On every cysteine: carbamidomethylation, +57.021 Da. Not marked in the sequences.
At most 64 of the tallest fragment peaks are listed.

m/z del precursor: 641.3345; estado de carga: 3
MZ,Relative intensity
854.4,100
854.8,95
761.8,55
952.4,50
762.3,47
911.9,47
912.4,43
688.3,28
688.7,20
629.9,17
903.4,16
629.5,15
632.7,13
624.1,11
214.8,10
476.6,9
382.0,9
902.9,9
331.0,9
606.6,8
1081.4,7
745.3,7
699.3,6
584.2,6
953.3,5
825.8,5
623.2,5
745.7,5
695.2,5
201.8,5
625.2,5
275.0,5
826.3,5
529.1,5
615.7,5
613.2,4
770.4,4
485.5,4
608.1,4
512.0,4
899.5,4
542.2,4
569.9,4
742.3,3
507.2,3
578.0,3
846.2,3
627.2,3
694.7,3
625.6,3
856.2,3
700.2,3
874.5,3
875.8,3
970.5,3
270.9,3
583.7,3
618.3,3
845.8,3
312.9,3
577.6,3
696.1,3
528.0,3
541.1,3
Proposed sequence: VDGQFYEIAEAPVLDKK
Confidence: 99%
Lower-ranked matches: nothing close
Modifications: none
Calculated monoisotopic mass: 1920.9833 Da
Precursor error: -0.8 ppm
Intensity explained: 46%
Ion assignments: {"y2 +KK": 275.0, "y6": 699.3, "y7 +A": 770.4, "y8 +E": 899.5, "y9 +A": 970.5, "y10^2+ +I": 542.2, "y12^2+ +YE": 688.3, "y13^2+ +F": 761.8, "y14^2+ +Q": 825.8, "y15^2+ +G": 854.4, "y16^2+ +D": 911.9, "b2 +VD": 214.8, "b8": 952.4, "b8^2+": 476.6, "y16-H2O^2+": 902.9, "b4-H2O": 382.0, "b5-H2O": 529.1, "y6 iso1": 700.2, "b8 iso1": 953.3}

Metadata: Species of origin: Rhizobium cf. leguminosarum. Conditions of this sample: material: whole cell lysate; treatment: sulfoquinovose. Digestion enzyme: trypsin. Instrument: LTQ Orbitrap Elite; fragmentation: CID. Fragment tolerance: 0.5 m/z.